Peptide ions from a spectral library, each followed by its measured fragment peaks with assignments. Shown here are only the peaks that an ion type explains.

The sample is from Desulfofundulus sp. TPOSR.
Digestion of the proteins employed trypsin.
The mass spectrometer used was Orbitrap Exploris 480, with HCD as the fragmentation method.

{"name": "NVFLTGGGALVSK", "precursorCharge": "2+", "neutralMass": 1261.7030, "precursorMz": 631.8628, "peaks": [[120.081,33,"immonium F"],[129.103,18,"y1-H2O"],[147.113,4,"y1"],[186.125,100,"a2"],[214.120,60,"b2"],[233.167,10,"int(FL-CO)"],[234.146,11,"y2"],[247.144,3,"int(VF)"],[261.161,7,"int(FL)"],[333.217,7,"y3"],[361.189,42,"b3"],[442.762,3,"y10-H2O^2+"],[446.299,7,"y4"],[457.242,10,"b4-NH3"],[474.270,4,"b4"],[516.299,8,"y11-H2O^2+"],[517.334,3,"y5"],[574.354,4,"y6"],[614.335,5,"b6-H2O"],[688.401,42,"y8"],[771.439,4,"y9-H2O"],[789.451,74,"y9"],[902.536,38,"y10"],[1031.593,4,"y11-H2O"],[1049.604,61,"y11"]]}
Confidence: almost certain

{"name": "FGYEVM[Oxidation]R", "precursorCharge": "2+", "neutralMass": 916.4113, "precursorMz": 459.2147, "peaks": [[102.056,2,"immonium E"],[120.081,100,"immonium F"],[136.076,36,"immonium Y"],[158.094,2,"y1-NH3"],[175.119,14,"y1"],[177.103,10,"a2"],[205.098,10,"b2"],[322.155,4,"y2"],[357.173,4,"y5^2+"],[357.228,8,"y3-CH4SO"],[368.163,3,"b3"],[421.224,16,"y3"],[486.268,18,"y4-CH4SO"],[550.269,21,"y4"],[649.334,20,"y5-CH4SO"],[706.355,43,"y6-CH4SO"],[713.336,14,"y5"],[752.349,3,"y6-H2O"],[770.352,32,"y6"]]}
Confidence: almost certain

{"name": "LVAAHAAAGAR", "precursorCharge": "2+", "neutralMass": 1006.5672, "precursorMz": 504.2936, "peaks": [[110.072,33,"immonium H"],[181.108,20,"int(AH-CO)"],[185.166,68,"a2"],[209.104,32,"int(AH)"],[213.161,40,"b2"],[284.198,27,"b3"],[327.179,67,"y7^2+"],[362.696,24,"y8^2+"],[398.218,71,"y9^2+"],[445.255,41,"y5"],[447.756,24,"y10^2+"],[516.292,64,"y6"],[653.353,50,"y7"],[724.387,34,"y8"],[795.434,100,"y9"]]}
Confidence: almost certain